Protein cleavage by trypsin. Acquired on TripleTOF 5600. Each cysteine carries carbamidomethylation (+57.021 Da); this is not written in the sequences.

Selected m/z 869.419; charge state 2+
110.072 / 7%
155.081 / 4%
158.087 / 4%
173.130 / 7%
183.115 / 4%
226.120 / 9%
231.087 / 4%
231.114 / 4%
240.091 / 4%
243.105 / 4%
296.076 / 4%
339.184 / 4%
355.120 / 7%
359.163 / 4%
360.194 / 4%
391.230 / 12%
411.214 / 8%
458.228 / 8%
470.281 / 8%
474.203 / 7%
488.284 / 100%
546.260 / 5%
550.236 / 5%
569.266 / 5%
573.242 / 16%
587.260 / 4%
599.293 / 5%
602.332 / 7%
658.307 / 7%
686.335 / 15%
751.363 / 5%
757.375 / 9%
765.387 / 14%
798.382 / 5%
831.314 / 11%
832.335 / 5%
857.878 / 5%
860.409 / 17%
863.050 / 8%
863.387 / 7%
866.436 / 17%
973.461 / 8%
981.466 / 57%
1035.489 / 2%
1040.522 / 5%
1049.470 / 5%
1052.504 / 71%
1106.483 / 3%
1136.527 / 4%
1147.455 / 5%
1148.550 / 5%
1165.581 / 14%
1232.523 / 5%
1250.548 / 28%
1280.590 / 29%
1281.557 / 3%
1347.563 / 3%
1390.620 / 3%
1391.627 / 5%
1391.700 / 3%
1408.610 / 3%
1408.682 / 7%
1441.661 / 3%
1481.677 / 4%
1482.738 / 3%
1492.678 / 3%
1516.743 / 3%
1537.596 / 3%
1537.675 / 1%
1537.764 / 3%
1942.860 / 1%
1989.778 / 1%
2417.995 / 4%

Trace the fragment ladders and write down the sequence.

Precursor m/z 869.419, charge 2+, neutral mass 1736.823 Da.

y series, C-terminal end first, starting from the mass of water plus a proton (19.018):
y? 391.230: +372.212 = residues left unassigned
y? 488.284: +97.054 = P
y? 602.332: +114.048 = N
y? 765.387: +163.055 = Y
y? 866.436: +101.049 = T
y? 981.466: +115.030 = D
y? 1052.504: +71.038 = A
y? 1165.581: +113.077 = L/I
y? 1408.682: +243.101 = a gap that fits D + Q, or E + N, or G + W (order open)
From the final y ion to the whole peptide (MH+): 329.15 = residues left unassigned

For the b series, read from the N-terminus and start from a proton (1.007):
b? 458.228: +457.221 = residues left unassigned
b? 573.242: +115.014 = D
b? 686.335: +113.093 = L/I
b? 757.375: +71.040 = A
b? 973.461: +216.086 = a gap that fits D + T, or E + S (order open)
b? 1136.527: +163.066 = Y

Between the cleavages of b 458.228 and y 1408.682, by the precursor mass: 128.07 = Q

Reading, N- to C-terminus: [gap 329.15]QDLADTYNP[gap 372.212] (unresolved stretches are given as masses). Leu and Ile weigh the same, so both are written L.

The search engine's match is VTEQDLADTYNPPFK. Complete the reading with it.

329.15: VTE, 329.159 by calculation
372.212: PFK, 372.216 by calculation
Calculated mass 1736.826 Da; observed 1736.823 Da.

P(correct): 99%
Ions assigned:
488.284: y4+
1052.504: y9+
981.466: y8+
1250.548: b11+
860.409: precursor-H2O++
866.436: y7+
573.242: b5+
686.335: b6+
1165.581: y10+
765.387: y6+
391.230: y3+
757.375: b7+
458.228: b4+
973.461: b9+
602.332: y5+
1408.682: y12+
173.130: a2+
1391.627: y12-NH3+
1148.550: y10-NH3+
1232.523: b11-H2O+
183.115: b2-H2O+
1136.527: b10+
1035.489: y9-NH3+